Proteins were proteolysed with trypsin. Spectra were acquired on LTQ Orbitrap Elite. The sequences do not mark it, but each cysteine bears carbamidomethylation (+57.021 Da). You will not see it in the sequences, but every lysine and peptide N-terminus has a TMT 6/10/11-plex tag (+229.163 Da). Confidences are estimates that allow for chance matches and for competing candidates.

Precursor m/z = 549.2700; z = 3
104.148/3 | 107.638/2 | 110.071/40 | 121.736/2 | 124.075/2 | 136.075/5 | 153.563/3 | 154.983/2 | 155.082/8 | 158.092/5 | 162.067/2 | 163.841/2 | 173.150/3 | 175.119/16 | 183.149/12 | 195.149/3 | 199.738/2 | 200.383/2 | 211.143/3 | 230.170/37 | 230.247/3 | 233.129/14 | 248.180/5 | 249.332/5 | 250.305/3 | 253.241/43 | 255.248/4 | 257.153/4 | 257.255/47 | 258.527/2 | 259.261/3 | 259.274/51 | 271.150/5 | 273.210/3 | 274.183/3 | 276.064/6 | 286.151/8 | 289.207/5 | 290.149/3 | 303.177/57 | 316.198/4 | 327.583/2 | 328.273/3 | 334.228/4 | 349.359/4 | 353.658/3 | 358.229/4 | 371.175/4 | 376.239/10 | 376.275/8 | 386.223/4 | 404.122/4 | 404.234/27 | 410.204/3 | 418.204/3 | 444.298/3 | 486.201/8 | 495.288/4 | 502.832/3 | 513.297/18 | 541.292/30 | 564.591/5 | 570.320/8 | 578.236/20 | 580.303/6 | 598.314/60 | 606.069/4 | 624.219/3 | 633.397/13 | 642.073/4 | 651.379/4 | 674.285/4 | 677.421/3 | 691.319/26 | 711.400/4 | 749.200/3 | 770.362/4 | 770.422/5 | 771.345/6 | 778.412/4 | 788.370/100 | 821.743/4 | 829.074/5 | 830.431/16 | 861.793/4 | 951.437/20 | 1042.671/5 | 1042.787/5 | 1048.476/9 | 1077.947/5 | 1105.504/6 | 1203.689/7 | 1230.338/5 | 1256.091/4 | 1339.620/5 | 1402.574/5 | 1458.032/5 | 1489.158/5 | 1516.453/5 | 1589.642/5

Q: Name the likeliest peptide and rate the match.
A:
1. SSHGPYPLCDQR - almost certain, 99%

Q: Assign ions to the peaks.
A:
175.119: y1
303.177: y2
418.204: y3
578.236: y4
691.319: y5
788.370: y6
951.437: y7
1105.504: y9
404.234: b2
541.292: b3
271.150: b3 2+
598.314: b4
158.092: y1-NH3
286.151: y2-NH3
674.285: y5-NH3
770.362: y6-H2O
771.345: y6-NH3
386.223: b2-H2O
580.303: b4-H2O
289.207: a1
376.239: a2
513.297: a3
570.320: a4
155.082: internal GP
183.149: internal PL-CO
211.143: internal PL
276.064: internal CD
371.175: internal PLC
404.122: internal CDQ
486.201: internal PLCD
110.071: imm(H)
136.075: imm(Y)
230.170: intact tag

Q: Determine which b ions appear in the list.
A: b2, b3 and b4.

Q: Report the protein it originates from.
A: Lysophospholipase III (MGAL_10B048861, A0A8B6FFE2), residues 42 to 53.